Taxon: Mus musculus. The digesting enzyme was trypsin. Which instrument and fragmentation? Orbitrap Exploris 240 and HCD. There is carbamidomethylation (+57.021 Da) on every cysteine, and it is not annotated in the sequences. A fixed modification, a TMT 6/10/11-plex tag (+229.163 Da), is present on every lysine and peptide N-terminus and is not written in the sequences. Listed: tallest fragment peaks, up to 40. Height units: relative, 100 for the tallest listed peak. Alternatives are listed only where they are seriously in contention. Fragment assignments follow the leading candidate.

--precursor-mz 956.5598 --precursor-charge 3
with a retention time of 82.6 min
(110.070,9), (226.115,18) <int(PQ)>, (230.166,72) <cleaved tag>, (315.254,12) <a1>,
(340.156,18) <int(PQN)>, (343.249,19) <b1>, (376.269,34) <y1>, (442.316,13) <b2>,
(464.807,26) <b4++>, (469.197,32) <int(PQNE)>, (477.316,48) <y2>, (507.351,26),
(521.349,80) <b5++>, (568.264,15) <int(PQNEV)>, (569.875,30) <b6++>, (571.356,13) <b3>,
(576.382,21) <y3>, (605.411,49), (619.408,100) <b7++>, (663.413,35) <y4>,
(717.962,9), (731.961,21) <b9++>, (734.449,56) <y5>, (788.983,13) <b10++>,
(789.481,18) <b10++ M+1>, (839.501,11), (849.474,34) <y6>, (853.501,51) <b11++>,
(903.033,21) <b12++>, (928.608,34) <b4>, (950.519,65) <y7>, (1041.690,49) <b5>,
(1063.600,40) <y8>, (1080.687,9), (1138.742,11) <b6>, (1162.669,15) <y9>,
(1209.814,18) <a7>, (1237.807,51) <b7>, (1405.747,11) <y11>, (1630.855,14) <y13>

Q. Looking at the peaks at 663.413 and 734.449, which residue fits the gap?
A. The gap amounts to 71.036; the matching residue is alanine (A) at residue mass 71.037.

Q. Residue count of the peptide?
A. 20 residues.

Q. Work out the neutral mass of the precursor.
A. 2866.658 Da, from (m/z − 1.00728) × 3.

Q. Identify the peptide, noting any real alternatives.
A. LVEKLPVPQNEVITDASVTK
Est. probability: 99%

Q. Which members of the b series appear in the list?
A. b1, b2, b3, b4, b5, b6, b7, b9, b10, b11 and b12.

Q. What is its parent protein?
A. Echinoderm microtubule-associated protein-like 4 (Eml4, Q3UMY5), residues 875 to 894.

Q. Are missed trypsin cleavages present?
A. 1, after K4.